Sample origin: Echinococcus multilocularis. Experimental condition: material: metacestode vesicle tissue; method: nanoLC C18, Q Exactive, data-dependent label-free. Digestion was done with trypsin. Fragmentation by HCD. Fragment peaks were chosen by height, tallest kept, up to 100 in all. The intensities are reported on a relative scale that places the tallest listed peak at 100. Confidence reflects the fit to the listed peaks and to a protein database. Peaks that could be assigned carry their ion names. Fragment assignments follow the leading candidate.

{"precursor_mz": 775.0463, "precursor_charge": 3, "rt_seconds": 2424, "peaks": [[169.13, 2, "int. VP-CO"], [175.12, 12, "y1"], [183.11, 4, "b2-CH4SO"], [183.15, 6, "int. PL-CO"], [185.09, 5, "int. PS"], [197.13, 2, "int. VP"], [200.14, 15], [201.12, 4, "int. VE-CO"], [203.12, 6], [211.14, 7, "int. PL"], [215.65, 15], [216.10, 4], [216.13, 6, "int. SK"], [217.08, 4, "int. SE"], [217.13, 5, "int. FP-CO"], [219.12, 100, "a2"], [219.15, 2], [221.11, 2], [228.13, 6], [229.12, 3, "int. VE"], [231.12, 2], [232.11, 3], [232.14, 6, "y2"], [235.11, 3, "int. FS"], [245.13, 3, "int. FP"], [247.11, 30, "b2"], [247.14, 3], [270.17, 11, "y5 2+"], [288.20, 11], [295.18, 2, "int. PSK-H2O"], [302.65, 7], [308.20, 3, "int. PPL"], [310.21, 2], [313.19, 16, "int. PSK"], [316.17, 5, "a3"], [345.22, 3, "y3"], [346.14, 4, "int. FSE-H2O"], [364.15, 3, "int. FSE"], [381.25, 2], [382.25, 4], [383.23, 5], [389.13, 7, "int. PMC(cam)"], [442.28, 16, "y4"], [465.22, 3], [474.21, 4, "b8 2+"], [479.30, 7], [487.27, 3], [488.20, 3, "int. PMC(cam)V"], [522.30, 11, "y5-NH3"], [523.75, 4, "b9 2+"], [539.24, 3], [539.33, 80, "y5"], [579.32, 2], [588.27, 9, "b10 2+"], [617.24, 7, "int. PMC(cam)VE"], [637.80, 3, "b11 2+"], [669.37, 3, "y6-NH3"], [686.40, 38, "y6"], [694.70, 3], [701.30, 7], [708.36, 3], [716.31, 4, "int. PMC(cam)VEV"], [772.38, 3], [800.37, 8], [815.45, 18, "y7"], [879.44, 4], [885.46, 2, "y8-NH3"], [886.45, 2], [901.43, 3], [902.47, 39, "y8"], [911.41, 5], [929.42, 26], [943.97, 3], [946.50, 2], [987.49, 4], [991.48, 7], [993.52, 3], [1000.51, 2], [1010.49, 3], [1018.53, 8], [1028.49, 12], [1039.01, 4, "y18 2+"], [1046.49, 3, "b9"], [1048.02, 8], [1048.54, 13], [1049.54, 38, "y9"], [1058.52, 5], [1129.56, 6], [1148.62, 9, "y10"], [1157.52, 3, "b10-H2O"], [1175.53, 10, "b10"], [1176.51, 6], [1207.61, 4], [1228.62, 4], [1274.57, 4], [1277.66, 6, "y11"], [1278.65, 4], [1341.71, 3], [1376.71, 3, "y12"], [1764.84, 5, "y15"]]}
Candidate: M(ox)VPSKPMC(cam)VEVFSEFPPLGR
Probability: 98%
Not ruled out: none
Modified residues: oxidation on M1 and carbamidomethylation on C8
Molecular formula: C104H163N25O29S3
Calculated monoisotopic mass: 2322.1211 Da
Precursor error: -1.7 ppm
Explained intensity: 68%